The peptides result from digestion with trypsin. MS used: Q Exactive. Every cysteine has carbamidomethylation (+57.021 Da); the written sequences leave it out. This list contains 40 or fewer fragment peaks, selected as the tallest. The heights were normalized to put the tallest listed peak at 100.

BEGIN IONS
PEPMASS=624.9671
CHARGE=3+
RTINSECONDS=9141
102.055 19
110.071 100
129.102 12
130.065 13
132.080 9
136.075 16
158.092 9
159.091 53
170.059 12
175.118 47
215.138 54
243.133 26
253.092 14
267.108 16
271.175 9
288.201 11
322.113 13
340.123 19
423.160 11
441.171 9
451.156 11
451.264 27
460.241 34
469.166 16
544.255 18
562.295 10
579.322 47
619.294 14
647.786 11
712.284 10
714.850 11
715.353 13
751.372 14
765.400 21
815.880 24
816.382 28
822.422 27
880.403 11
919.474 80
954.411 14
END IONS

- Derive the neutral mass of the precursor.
  Neutral mass = 3 × (m/z − 1.00728) = 1871.879 Da.

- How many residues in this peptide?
  15 residues long.

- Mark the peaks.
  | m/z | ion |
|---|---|
| 175.118 | y1 +R |
| 288.201 | y2 +L |
| 451.264 | y3 +Y |
| 579.322 | y4 +Q |
| 765.400 | y5 +W |
| 822.422 | y6 +G |
| 919.474 | y7 +P |
| 460.241 | y7^2+ |
| 714.850 | y11^2+ |
| 815.880 | y13^2+ +SD |
| 544.255 | y13^3+ |
| 880.403 | y14^2+ +E |
| 243.133 | b2 +LE |
| 954.411 | b8 |
| 647.786 | b11^2+ +PGW |
| 158.092 | y1-17 |
| 271.175 | y2-17 |
| 562.295 | y4-17 |
| 215.138 | a2 |
| 619.294 | p-17^3+ |
| 253.092 | internal-DH |
| 267.108 | internal-HE |
| 322.113 | internal-SDH-18 |
| 340.123 | internal-SDH |
| 469.166 | internal-ESDH |
| 102.055 | imm. E |
| 110.071 | imm. H |
| 136.075 | imm. Y |
| 159.091 | imm. W |
| 715.353 | y11^2+ isotope |
| 816.382 | y13^2+ isotope |

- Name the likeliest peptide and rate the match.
  LESDHEKDPGWQYLR (99%)